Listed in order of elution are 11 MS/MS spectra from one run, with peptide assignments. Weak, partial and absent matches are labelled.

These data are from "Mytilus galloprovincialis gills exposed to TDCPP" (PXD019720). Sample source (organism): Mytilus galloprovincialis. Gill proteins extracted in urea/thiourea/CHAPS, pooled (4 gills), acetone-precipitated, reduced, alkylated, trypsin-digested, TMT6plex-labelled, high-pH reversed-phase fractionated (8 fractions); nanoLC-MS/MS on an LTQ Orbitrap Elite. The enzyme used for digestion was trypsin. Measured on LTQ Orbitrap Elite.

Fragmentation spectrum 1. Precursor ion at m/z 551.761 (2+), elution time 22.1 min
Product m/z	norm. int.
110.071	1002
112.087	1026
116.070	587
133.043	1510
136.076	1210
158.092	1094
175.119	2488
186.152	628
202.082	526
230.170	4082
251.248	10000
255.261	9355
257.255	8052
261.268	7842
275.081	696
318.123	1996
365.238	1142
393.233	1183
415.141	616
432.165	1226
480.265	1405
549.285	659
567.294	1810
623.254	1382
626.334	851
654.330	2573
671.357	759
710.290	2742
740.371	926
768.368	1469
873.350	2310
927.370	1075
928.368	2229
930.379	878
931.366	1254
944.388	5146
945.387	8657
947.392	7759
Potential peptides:
- [TMT6plex]-YSSSNC[Carbamidomethyl]R: 95%
Cleavages seen: 6 of 6
Ion assignments: 112.09 = Imm-R-NH3, 133.04 = Imm-C(cam), 136.08 = Imm-Y, 158.09 = y1-NH3, 175.12 = y1, 230.17 = whole tag, 318.12 = y2-NH3, 365.24 = a1, 393.23 = b1, 432.17 = y3-NH3, 480.27 = b2, 549.29 = b3-H2O, 567.29 = b3, 623.25 = y5, 626.33 = a4, 654.33 = b4, 710.29 = y6, 768.37 = b5

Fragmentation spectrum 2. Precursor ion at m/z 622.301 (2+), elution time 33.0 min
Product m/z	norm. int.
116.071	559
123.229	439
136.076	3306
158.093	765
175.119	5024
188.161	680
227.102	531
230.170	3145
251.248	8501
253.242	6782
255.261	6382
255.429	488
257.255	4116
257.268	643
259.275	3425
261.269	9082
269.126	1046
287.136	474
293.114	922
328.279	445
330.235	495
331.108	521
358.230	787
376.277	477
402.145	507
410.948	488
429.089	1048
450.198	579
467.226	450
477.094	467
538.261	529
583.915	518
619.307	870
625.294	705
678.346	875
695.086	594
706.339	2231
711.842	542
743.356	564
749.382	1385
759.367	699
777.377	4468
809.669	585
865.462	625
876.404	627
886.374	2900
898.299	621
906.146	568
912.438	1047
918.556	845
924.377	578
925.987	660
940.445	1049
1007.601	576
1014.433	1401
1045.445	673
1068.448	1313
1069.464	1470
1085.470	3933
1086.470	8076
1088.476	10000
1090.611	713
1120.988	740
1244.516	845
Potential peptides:
- [TMT6plex]-QC[Carbamidomethyl]TSAYER: 90%
Cleavages seen: 6 of 7
Source protein: Mab-21-like nucleotidyltransferase domain-containing protein (MGAL_10B028545, A0A8B6GA12)
Residues: 268-275
Ion assignments: 136.08 = Imm-Y, 158.09 = y1-NH3, 175.12 = y1, 230.17 = whole tag, 287.14 = y2-NH3, 330.24 = a1, 358.23 = b1, 450.20 = y3-NH3, 467.23 = y3, 538.26 = y4, 619.31 = b3, 625.29 = y5, 678.35 = a4, 706.34 = b4, 749.38 = a5, 759.37 = b5-H2O, 777.38 = b5, 886.37 = y7, 940.45 = b6

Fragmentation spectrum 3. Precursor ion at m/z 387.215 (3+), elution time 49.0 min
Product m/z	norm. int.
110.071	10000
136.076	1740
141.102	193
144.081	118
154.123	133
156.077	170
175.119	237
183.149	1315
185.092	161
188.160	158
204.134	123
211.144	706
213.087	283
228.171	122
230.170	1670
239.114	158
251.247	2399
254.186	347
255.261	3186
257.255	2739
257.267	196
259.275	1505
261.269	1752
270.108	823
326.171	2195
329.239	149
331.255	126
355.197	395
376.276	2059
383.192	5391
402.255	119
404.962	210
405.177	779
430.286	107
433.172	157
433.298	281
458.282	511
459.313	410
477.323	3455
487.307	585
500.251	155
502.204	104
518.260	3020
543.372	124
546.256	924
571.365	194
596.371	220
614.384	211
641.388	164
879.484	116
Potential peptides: no reliable match

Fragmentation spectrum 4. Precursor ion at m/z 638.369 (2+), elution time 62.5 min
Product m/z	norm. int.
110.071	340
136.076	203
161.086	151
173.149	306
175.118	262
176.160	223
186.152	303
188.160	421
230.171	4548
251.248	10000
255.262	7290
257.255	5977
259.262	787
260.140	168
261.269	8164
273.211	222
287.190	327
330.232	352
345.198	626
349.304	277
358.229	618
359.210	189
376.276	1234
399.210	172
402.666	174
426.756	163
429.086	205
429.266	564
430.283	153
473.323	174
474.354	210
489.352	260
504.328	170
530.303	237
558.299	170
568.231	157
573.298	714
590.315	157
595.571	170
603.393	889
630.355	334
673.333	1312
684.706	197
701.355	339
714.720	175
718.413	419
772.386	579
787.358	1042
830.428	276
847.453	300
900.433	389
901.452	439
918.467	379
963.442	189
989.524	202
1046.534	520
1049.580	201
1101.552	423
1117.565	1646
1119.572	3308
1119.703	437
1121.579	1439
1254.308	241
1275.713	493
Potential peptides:
- [TMT6plex]-GAAEDNLK[TMT6plex]: 85%
Cleavages seen: 7 of 7
Source protein: Centrosomal protein CEP57 (MGAL_10B060079, A0A8B6DQ14)
Residues: 95-102
Ion assignments: 230.17 = whole tag, 287.19 = b1, 330.23 = a2, 358.23 = b2, 376.28 = y1, 429.27 = b3, 489.35 = y2, 558.30 = b4, 603.39 = y3, 673.33 = b5

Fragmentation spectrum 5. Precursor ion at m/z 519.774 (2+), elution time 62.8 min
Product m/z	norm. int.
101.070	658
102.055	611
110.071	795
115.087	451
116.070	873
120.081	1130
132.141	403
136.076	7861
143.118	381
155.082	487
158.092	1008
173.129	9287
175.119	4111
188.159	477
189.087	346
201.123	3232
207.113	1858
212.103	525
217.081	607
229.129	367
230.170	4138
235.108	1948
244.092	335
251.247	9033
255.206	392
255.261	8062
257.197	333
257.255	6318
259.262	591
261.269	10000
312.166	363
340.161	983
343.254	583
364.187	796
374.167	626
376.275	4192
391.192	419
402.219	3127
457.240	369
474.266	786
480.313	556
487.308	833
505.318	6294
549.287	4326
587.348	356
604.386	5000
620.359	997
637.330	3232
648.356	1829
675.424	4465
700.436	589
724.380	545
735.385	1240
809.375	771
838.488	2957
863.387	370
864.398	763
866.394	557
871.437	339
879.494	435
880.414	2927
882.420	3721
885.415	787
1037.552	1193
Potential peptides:
- [TMT6plex]-GDFVSER: 40%
Ion assignments: 102.06 = Imm-E, 120.08 = Imm-F, 158.09 = y1-NH3, 175.12 = y1, 230.17 = whole tag, 374.17 = y3-NH3, 391.19 = y3, 402.22 = b2, 549.29 = b3, 620.36 = a4, 637.33 = y5, 648.36 = b4, 735.39 = b5

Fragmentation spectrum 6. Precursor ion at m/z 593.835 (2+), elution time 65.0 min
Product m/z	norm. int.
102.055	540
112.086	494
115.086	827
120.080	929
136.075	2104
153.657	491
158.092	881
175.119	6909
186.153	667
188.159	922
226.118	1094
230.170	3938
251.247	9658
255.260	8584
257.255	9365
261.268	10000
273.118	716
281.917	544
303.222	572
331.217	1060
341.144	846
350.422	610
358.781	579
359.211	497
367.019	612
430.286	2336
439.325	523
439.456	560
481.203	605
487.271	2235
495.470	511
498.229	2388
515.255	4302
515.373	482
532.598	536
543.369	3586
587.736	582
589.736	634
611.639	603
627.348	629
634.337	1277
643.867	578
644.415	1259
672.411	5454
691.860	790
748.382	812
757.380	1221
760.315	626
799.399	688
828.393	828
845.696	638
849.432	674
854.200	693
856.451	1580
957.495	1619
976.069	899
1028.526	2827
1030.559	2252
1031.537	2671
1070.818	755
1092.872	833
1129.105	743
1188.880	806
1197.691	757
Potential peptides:
- [TMT6plex]-TVLEPQDR: 60%
Ion assignments: 102.06 = Imm-E, 112.09 = Imm-R-NH3, 158.09 = y1-NH3, 175.12 = y1, 230.17 = whole tag, 273.12 = y2-NH3, 303.22 = a1, 331.22 = b1, 341.14 = internal PQD, 430.29 = b2, 498.23 = y4-NH3, 515.26 = y4, 515.37 = a3, 543.37 = b3, 644.42 = a4, 672.41 = b4, 757.38 = y6, 856.45 = y7

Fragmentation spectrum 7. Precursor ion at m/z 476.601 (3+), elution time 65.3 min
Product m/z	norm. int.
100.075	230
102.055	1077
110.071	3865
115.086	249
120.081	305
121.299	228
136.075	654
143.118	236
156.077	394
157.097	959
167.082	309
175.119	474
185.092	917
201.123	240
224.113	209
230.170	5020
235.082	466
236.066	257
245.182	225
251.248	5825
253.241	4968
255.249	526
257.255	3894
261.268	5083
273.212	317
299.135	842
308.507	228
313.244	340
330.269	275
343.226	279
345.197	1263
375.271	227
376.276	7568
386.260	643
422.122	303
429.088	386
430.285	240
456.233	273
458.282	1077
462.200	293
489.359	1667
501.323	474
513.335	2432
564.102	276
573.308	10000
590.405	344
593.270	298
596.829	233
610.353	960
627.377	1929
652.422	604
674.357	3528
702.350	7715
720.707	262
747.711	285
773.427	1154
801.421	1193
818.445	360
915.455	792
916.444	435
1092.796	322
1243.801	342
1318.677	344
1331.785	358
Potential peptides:
- [TMT6plex]-DLDEVNHK[TMT6plex]: 98%
Cleavages seen: 7 of 7
Source protein: Nesprin-1 (MGAL_10B092269, A0A8B6GHV0)
Residues: 2185-2192
Ion assignments: 102.06 = Imm-E, 110.07 = Imm-H, 230.17 = whole tag, 345.20 = b1, 376.28 = y1, 430.29 = a2, 458.28 = b2, 513.34 = y2, 573.31 = b3, 610.35 = y3-NH3, 627.38 = y3, 674.36 = a4, 702.35 = b4, 773.43 = a5, 801.42 = b5, 915.46 = b6

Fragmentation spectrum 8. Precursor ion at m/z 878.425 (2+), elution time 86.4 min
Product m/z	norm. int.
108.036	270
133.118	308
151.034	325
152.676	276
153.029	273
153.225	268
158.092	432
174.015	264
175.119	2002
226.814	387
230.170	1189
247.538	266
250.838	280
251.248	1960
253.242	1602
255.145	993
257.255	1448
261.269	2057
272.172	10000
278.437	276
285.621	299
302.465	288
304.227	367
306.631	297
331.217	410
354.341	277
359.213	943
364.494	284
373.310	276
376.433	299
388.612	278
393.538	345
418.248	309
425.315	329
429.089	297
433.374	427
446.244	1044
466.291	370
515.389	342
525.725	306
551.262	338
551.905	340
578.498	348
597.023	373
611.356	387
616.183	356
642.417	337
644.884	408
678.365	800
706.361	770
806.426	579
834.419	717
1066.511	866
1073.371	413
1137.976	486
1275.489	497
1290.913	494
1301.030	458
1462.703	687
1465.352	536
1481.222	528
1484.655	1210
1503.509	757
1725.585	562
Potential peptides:
- [TMT6plex]-ESPYQTMTTTDPR: 95%
Cleavages seen: 7 of 12
Source protein: Uncharacterized protein (MGAL_10B075731, A0A8B6HFP0)
Residues: 41-53
Ion assignments: 158.09 = y1-NH3, 175.12 = y1, 230.17 = whole tag, 255.15 = y2-NH3, 272.17 = y2, 331.22 = a1, 359.21 = b1, 418.25 = a2, 446.24 = b2, 678.37 = a4, 706.36 = b4, 806.43 = a5, 834.42 = b5, 1066.51 = b7

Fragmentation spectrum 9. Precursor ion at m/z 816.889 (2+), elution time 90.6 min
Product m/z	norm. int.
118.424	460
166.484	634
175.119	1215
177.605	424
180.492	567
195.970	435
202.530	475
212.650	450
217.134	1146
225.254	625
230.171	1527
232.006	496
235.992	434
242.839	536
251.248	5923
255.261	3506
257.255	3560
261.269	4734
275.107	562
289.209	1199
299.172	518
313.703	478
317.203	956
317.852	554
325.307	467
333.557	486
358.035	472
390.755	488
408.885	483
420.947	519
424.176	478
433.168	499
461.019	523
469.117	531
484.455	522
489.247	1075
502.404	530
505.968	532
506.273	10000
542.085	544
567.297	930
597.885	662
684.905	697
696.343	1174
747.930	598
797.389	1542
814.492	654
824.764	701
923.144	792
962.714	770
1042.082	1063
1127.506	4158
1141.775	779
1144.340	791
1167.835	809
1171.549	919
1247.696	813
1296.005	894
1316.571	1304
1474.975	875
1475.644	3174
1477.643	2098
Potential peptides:
- [TMT6plex]-SYSETQSDPFSR: 80%
Ion assignments: 175.12 = y1, 230.17 = whole tag, 289.21 = a1, 317.20 = b1, 489.25 = y4-NH3, 506.27 = y4, 567.30 = b3, 696.34 = b4, 797.39 = b5, 1127.51 = b8, 1316.57 = y11

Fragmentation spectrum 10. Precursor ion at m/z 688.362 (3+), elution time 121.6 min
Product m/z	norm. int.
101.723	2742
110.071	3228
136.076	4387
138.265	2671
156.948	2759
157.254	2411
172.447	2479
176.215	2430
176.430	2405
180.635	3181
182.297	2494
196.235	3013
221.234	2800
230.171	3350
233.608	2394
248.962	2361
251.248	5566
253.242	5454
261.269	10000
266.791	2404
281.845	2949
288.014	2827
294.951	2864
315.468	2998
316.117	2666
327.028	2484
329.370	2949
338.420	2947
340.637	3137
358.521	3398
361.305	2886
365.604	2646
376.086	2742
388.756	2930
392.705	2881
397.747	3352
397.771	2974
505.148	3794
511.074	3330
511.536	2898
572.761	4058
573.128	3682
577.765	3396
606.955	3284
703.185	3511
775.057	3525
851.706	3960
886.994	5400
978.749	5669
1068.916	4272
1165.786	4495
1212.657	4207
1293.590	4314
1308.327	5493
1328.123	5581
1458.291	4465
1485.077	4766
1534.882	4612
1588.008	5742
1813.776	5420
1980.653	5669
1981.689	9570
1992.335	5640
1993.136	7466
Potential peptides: no peptide assigned

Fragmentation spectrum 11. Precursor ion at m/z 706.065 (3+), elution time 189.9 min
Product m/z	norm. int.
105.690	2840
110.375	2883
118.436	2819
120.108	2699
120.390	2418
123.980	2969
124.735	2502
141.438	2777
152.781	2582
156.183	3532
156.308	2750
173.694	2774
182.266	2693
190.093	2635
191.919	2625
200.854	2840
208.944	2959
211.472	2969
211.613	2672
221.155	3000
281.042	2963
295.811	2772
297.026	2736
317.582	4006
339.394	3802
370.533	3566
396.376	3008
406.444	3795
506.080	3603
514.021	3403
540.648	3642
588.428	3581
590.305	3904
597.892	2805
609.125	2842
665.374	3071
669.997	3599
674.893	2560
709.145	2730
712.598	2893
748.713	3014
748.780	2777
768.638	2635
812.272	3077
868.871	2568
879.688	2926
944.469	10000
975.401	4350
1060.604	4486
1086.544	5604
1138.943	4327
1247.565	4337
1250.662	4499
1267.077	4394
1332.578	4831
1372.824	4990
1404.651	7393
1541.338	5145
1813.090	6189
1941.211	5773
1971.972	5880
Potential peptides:
- [TMT6plex]-LLDEEDAAAELEVIK[TMT6plex]: 25%
Ion assignments: 588.43 = y3, 944.47 = b6, 1086.54 = b8